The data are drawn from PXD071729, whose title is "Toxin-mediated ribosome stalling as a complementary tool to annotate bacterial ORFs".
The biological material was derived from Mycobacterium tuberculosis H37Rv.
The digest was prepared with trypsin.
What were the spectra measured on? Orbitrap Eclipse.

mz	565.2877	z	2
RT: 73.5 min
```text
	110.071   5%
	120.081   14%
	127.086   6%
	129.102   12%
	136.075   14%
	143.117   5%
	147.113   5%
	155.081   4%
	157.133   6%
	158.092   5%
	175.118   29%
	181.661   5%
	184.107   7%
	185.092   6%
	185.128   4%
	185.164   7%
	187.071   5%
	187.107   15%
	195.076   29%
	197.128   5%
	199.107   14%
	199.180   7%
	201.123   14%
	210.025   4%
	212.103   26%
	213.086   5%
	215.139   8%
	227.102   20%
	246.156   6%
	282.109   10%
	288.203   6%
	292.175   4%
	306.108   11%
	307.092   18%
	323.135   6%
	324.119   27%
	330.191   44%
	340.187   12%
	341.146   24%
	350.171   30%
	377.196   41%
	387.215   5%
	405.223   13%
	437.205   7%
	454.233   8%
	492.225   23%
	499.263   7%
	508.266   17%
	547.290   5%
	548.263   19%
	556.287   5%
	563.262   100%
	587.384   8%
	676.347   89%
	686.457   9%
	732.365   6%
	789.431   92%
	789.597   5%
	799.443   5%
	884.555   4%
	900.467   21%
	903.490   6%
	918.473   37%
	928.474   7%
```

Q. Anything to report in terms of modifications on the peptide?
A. No, none to report.

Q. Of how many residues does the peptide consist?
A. It contains 10 residues.

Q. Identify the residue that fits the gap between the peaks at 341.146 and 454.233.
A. gap=113.087; residue=leucine or isoleucine (L/I); residue mass=113.084

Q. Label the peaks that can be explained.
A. 175.118 is y1 +R, 246.156 is y2 +A, 377.196 is y3 +M, 492.225 is y4 +D, 563.262 is y5 +A, 676.347 is y6 +L, 789.431 is y7 +L, 918.473 is y8 +E, 508.266 is y9 2+ +P, 212.103 is b2 +NP, 341.146 is b3 +E, 454.233 is b4 +L, 158.092 is y1-NH3, 900.467 is y8-H2O, 499.263 is y9-H2O 2+, 195.076 is b2-NH3, 323.135 is b3-H2O, 324.119 is b3-NH3, 437.205 is b4-NH3, 184.107 is a2, 556.287 is prec-H2O 2+, 157.133 is internal LA-CO, 185.128 is internal LA, 187.071 is internal AD, 199.107 is internal PE-CO, 227.102 is internal PE, 340.187 is internal PEL

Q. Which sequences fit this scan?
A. NPELLADMAR [0.99]